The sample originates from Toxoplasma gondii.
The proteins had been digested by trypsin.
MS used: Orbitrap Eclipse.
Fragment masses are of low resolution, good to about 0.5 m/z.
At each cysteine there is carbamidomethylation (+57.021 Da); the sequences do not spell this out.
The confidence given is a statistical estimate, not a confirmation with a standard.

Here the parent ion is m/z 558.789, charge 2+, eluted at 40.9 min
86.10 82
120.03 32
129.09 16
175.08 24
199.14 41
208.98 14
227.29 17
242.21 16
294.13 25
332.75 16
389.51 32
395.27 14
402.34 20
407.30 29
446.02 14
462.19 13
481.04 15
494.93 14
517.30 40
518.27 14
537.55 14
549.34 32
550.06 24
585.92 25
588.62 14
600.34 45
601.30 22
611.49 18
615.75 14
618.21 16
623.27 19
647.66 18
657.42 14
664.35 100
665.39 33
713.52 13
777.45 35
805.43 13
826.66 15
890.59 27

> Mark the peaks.
175.08: y1; 402.34: y3; 517.30: y4; 664.35: y5; 332.75: y5++; 777.45: y6; 389.51: y6++; 890.59: y7; 446.02: y7++; 227.29: b2; 600.34: b5; 199.14: a2; 549.34: prec-H2O++; 86.10: immonium L/I; 518.27: y4 isotope; 601.30: b5 isotope; 665.39: y5 isotope

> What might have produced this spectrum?
1) EPLIM(+15.99)DINR (very high)

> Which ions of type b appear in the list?
b2 and b5.

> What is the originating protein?
CLU central domain-containing protein (TGME49_298010, S8FEI7), residues 94 to 102.

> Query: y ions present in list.
y1, y3, y4, y5, y6 and y7.